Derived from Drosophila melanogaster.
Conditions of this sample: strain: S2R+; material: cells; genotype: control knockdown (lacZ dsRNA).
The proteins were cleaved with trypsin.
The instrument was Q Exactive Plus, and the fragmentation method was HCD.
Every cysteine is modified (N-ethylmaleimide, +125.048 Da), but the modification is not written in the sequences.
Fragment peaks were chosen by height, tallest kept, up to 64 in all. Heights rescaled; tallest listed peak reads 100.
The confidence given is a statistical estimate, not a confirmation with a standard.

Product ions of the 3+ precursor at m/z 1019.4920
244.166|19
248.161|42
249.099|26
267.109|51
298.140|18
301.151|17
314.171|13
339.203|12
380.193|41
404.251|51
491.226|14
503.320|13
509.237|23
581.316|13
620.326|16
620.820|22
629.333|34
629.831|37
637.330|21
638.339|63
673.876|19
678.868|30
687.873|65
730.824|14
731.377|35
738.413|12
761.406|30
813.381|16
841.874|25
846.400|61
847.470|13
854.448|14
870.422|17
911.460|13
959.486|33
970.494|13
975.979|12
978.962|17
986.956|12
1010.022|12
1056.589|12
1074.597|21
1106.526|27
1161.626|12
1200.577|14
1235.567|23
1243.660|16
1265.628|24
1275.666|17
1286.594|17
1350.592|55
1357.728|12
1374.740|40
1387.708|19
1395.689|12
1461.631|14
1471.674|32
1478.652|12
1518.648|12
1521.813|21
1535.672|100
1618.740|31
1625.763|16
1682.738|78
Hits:
- EHLEKPIQVSNVFGQDEM(ox)IDCVGVTK - 99%
Modified residues: oxidation on M18
Calculated mass: 3055.4631 Da
Precursor error: -2.9 ppm
Matched intensity: 82%
Backbone bonds with an ion: 20 of 25
Measured neutral mass: 3055.454 Da
Assigned peaks: 248.161 [y2+], 249.099 [b2-H2O+], 267.109 [b2+], 301.151 [internal VSN], 339.203 [internal PIQ], 380.193 [b3+], 404.251 [y4+], 491.226 [b4-H2O+], 503.320 [y5+], 509.237 [b4+], 581.316 [b10++], 629.333 [b11-H2O++], 629.831 [b11-NH3++], 637.330 [b5+], 638.339 [b11++], 678.868 [b12-H2O++], 687.873 [b12++], 730.824 [y12-H2O++], 731.377 [y6+], 761.406 [b13++], 841.874 [y14++], 846.400 [y7+], 847.470 [b7+], 911.460 [b16++], 959.486 [y8+], 975.979 [b17++], 1056.589 [b9-H2O+], 1074.597 [b9+], 1106.526 [y9+], 1161.626 [b10+], 1235.567 [y10+], 1265.628 [y22-H2O++], 1275.666 [b11+], 1286.594 [y11-CH4SO+], 1350.592 [y11+], 1374.740 [b12+], 1395.689 [y24++], 1461.631 [y12-NH3+], 1471.674 [y13-CH4SO+], 1478.652 [y12+], 1518.648 [y13-NH3+], 1521.813 [b13+], 1535.672 [y13+], 1618.740 [y14-CH4SO+], 1682.738 [y14+]